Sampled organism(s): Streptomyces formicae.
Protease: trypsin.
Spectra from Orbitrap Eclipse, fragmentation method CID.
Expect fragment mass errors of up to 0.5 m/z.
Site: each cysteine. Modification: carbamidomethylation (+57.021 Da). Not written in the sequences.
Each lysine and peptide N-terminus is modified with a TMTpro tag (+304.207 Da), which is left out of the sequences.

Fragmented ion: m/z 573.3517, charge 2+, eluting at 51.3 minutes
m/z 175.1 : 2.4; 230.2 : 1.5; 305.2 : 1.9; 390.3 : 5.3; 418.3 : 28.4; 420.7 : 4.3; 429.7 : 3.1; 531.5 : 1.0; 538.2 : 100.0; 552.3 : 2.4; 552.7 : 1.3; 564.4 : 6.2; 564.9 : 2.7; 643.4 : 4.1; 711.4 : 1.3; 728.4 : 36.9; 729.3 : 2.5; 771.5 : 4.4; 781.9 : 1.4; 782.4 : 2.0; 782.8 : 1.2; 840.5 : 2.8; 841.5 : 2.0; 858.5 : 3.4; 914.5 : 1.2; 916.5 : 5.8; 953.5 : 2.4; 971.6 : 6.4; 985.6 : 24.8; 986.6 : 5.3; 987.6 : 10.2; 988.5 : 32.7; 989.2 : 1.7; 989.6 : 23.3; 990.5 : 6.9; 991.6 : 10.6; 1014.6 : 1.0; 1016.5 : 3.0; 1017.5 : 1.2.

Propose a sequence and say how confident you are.
  LPQQSIR, probability 99%

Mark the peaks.
175.1	y1
728.4	y6
418.3	b1
643.4	b3
771.5	b4
858.5	b5
971.6	b6
840.5	b5-H2O
953.5	b6-H2O
390.3	a1
564.4	p-H2O++
729.3	y6 isotope

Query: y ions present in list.
y1 and y6.

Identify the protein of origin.
Siderophore synthetase component, ligase (KY5_5929, A0A291QHF0), residues 297 to 303.

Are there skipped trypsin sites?
Zero missed sites.